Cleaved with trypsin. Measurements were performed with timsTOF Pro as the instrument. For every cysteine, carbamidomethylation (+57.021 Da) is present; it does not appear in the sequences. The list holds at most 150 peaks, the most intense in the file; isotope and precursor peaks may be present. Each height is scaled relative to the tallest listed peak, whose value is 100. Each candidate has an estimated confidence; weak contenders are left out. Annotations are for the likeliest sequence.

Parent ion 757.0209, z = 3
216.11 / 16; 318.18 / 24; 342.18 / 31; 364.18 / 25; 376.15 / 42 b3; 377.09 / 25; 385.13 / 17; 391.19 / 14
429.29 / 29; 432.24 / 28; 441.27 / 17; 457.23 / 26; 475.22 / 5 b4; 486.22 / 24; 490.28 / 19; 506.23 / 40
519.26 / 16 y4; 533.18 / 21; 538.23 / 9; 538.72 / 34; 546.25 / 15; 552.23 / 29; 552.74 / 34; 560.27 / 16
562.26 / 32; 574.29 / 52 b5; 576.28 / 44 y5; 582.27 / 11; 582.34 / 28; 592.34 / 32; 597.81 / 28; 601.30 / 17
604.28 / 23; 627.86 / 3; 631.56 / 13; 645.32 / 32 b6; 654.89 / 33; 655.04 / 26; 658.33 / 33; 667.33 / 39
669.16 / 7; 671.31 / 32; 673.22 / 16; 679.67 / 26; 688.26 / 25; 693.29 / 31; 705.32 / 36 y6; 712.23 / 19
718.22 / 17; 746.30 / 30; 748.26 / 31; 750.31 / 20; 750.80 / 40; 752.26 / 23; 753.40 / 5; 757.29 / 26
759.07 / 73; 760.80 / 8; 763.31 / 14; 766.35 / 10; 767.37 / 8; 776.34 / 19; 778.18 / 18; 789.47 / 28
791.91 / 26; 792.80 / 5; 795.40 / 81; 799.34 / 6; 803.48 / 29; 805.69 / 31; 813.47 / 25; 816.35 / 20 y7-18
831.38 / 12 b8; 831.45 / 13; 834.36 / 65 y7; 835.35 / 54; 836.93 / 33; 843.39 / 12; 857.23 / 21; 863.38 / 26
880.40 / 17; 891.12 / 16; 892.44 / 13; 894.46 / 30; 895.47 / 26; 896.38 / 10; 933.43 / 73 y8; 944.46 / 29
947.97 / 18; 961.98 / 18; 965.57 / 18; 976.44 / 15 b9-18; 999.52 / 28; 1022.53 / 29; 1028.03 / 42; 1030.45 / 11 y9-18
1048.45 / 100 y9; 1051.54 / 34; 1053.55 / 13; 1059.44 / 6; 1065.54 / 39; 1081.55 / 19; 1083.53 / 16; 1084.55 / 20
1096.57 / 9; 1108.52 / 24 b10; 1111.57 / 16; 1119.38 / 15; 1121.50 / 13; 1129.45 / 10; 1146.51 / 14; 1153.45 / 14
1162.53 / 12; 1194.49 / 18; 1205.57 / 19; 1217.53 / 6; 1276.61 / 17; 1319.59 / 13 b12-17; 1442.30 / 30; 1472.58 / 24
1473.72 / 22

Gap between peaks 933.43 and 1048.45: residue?
For a gap of 115.02, the match is aspartate (D), with residue mass 115.03.

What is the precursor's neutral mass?
Take the m/z, subtract 1.00728, multiply what remains by 3, and you get 2268.041 Da.

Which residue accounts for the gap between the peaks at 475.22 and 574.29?
For a gap of 99.07, the match is valine (V), with residue mass 99.07.

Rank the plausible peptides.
{"DLM[Oxidation]VVAGEYNIDVEEGSEQR": "90%"}

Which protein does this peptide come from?
Coagulation factor VIIi (f7i, A0ABM3D8P3, Salmo salar), residues 237 to 256; the same sequence is also encoded elsewhere (other genes: 1).

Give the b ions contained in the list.
b3, b4, b5, b6, b8 and b10.

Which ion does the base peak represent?
Ion y9 is the peak at m/z 1048.45: the last 9 residues (DVEEGSEQR), charge 1+.